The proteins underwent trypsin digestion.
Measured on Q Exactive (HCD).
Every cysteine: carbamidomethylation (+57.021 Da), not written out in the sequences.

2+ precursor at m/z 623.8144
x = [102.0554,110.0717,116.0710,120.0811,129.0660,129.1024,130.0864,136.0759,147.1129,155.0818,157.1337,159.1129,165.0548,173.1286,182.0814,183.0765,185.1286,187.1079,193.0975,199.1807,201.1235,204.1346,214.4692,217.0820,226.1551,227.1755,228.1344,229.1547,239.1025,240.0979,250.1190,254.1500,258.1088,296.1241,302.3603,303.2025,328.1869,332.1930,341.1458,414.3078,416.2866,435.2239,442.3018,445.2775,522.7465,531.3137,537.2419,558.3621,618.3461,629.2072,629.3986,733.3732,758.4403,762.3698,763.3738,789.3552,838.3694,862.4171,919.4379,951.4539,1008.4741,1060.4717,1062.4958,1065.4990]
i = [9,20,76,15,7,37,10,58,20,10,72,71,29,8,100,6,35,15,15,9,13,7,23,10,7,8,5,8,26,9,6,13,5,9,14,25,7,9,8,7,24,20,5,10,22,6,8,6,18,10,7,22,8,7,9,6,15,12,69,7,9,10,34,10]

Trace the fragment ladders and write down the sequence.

In neutral form, the 2+ precursor at m/z 623.8144 has a mass of 1245.614 Da.

y series read C-terminus first; origin at water plus a proton (19.018):
y1 147.1129: +128.0951 = K
y(n) 303.2025: +156.0896 = a gap that fits R, or G + V (order open)
y(n) 416.2866: +113.0841 = L/I
y(n) 531.3137: +115.0271 = D
y(n) 618.3461: +87.0324 = S
y(n) 733.3732: +115.0271 = D
y(n) 862.4171: +129.0439 = E
y(n) 919.4379: +57.0208 = G
y(n) 1062.4958: +143.0579 = E(+14.02)
From the last y ion to the whole peptide (MH+): 184.13 = a gap that fits A + L/I (order open)

b series, reading in from the N-terminus, initial value a proton (1.007):
b2 185.1286: +184.1213 = a gap that fits A + L/I (order open)
b3 328.1869: +143.0583 = E(+14.02)

What the steps support is <gap 184.1213>E[+14.0157]GEDSDL<gap 156.0896>K; they leave the rest open. Any L could be I.

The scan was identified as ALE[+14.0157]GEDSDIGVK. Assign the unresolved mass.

184.1213: AL, 184.121 by calculation
156.0896: GV, 156.090 by calculation
The whole peptide comes to 1245.609 Da, against 1245.614 measured.

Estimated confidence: 0.90
What each peak is:
102.0554	E immonium
129.1024	y1-H2O
130.0864	y1-NH3
147.1129	y1
157.1337	a2
185.1286	b2
229.1547	y2-NH3
303.2025	y3
328.1869	b3
416.2866	y4
522.7465	y10-H2O++
531.3137	y5
618.3461	y6
733.3732	y7
862.4171	y8
919.4379	y9
1062.4958	y10